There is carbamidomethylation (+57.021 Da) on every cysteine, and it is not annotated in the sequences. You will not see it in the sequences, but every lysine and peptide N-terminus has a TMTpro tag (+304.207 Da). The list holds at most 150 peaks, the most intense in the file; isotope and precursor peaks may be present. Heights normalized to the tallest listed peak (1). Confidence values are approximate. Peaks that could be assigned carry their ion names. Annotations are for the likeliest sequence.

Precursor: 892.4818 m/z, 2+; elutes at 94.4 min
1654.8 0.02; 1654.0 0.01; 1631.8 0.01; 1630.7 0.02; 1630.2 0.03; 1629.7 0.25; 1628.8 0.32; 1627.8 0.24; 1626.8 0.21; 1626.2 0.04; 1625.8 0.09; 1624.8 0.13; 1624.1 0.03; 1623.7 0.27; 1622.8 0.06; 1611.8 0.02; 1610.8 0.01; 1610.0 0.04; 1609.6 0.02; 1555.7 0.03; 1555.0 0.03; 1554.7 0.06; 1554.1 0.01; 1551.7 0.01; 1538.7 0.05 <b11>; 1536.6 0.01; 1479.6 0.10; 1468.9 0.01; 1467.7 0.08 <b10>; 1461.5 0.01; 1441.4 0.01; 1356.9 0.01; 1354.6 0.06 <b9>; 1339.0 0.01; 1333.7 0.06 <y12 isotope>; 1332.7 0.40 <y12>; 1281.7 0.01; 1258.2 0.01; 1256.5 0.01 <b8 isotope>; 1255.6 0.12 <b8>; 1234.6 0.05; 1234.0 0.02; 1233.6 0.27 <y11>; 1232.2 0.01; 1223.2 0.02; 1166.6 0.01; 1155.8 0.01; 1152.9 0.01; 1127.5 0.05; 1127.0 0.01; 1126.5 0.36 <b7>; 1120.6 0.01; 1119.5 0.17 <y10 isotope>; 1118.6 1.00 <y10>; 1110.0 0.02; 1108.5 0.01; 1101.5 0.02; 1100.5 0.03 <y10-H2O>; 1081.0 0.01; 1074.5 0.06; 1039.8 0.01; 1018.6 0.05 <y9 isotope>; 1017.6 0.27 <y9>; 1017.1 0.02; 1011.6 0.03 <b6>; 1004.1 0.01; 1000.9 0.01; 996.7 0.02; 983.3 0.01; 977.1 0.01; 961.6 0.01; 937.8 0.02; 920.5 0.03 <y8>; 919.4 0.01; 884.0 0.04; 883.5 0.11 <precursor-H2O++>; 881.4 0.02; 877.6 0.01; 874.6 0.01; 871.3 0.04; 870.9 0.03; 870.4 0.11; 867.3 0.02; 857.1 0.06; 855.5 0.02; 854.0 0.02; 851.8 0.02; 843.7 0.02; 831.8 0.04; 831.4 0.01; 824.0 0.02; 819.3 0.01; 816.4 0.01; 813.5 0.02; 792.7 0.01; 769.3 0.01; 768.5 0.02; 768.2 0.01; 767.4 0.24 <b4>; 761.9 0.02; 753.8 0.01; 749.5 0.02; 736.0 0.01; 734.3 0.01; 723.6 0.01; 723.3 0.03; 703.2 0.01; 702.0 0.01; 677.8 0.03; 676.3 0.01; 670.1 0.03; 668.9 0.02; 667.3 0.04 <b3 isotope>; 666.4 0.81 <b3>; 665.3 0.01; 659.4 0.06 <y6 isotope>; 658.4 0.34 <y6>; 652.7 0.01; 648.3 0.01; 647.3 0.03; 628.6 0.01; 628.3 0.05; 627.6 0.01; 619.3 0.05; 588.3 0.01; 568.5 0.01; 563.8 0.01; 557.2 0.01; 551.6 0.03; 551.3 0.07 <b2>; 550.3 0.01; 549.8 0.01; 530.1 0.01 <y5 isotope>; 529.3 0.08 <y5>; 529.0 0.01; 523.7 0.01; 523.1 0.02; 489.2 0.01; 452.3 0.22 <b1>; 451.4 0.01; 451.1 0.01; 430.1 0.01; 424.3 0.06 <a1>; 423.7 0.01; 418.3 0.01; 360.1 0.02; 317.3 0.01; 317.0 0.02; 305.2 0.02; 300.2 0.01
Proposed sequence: FVDTPFDEVLAAR
Assignment confidence: very high, 99%
Modifications: only the fixed ones; Chemical formula: C76[13C]7H127N17[15N]2O24; Theoretical neutral mass: 1782.9477 Da; Explained intensity: 56%; Bonds covered: 11 of 12; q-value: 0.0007; Protein match: tRNA (Guanosine(18)-2'-O)-methyltransferase (KY5_1394c, A0A291Q479); Protein positions: 104-116; Species: Streptomyces formicae; Stretches of unproven order: A12-R13

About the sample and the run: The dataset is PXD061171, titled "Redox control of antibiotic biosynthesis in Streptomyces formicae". Species: Streptomyces formicae. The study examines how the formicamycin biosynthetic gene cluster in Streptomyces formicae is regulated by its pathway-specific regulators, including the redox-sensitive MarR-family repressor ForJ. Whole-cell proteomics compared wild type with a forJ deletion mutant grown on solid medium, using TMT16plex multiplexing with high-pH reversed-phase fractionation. Enzyme: trypsin. The spectra come from Orbitrap Eclipse, and fragmentation was by CID. MS2 resolution: low (0.5 m/z tolerance).